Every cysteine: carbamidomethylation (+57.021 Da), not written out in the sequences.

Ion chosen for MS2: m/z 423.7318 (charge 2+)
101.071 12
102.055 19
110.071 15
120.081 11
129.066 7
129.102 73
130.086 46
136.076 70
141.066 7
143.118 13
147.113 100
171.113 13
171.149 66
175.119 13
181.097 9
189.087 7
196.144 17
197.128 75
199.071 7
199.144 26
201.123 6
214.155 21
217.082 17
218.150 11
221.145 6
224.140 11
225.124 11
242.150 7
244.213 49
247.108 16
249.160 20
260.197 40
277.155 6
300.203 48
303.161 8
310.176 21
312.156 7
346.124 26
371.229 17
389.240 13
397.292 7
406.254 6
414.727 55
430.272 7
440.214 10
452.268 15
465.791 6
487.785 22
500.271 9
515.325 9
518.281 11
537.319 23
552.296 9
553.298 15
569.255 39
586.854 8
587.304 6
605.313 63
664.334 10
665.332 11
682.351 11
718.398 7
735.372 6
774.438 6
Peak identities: a1+ 101.07; Imm-E 102.06; y1-H2O+ 129.10; y1-NH3+ 130.09; y1+ 147.11; a2+ 214.16; b2-H2O+ 224.14; b2-NH3+ 225.12; b2+ 242.15; y2+ 260.20; y5++ 303.16; b3-NH3+ 312.16; SEE internal 346.12; y3-H2O+ 371.23; y3+ 389.24; p-H2O++ 414.73; b4-H2O+ 440.21; y4-H2O+ 500.27; y4+ 518.28; b5-H2O+ 569.26; y5-H2O+ 587.30; y5+ 605.31; y6+ 718.40
Call: QLSEEIK [0.99]
PTMs: none | Chemical formula: C36H63N9O14 | Backbone bonds with an ion: 6 of 6 | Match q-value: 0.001 | Order not fixed by the main ion series: none

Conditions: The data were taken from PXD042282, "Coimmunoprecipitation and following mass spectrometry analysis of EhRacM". Sample species: Entamoeba histolytica HM-1:IMSS. Conditions of this sample: strain: HM-1:IMSS; material: trophozoites; genotype: empty vector (pEhEx-HA mock); treatment: DSP crosslinking; medium: BIS medium; extract: anti-HA co-immunoprecipitation eluate. Proteins were subjected to digestion with trypsin. Tandem mass spectra were obtained on Orbitrap Fusion Lumos.